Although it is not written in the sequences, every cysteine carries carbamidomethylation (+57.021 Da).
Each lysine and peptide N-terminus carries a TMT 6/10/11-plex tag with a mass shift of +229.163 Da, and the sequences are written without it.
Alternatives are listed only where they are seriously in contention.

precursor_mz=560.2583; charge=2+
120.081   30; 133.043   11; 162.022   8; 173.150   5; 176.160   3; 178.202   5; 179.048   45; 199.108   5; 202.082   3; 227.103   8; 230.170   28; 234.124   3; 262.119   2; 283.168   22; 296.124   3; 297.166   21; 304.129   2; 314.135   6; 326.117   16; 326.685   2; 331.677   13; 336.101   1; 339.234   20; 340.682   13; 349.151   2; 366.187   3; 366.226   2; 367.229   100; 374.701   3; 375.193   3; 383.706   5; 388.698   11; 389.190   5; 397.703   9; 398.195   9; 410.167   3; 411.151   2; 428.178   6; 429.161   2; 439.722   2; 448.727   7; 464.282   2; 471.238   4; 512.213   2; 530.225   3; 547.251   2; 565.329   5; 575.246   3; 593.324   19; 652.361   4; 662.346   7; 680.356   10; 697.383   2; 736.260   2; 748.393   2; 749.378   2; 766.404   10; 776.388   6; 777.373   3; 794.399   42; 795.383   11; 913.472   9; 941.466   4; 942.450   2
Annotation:
* 179.048 = y1
* 326.117 = y2
* 367.229 = b1
* 464.282 = b2
* 593.324 = b3
* 680.356 = b4
* 340.682 = b4++
* 794.399 = b5
* 397.703 = b5++
* 941.466 = b6
* 471.238 = b6++
* 736.260 = y6-NH3
* 662.346 = b4-H2O
* 331.677 = b4-H2O++
* 776.388 = b5-H2O
* 777.373 = b5-NH3
* 388.698 = b5-H2O++
* 389.190 = b5-NH3++
* 339.234 = a1
* 565.329 = a3
* 652.361 = a4
* 766.404 = a5
* 913.472 = a6
* 199.108 = internal PE-CO
* 202.082 = internal SN
* 227.103 = internal PE
* 234.124 = internal NF-CO
* 262.119 = internal NF
* 296.124 = internal PES-H2O
* 314.135 = internal PES
* 349.151 = internal SNF
* 428.178 = internal PESN
* 575.246 = internal PESNF
* 120.081 = imm F
* 133.043 = imm C(cam)
* 230.170 = cleaved tag
Best hit: HPESNFC
Match confidence: near certain, 98%
Calculated mass: 1118.5018 Da
Error: +0.2 ppm
Explained intensity: 78%
Precursor neutral mass: 1118.502 Da
Termini: one end was not made by the enzyme
Stretches of unproven order: none

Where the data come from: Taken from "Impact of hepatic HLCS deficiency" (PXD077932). Taxonomy: Mus musculus. Sample conditions: run type: fraction series; material: liver; genotype: Hlcs floxed; time: 24 h fasted; tmt mix: eGFP-injected control and iCre-injected Hlcs liver knockout; fraction: 8. The peptides come from proteins digested with trypsin. Mass spectrometer Orbitrap Fusion Lumos, fragmentation HCD.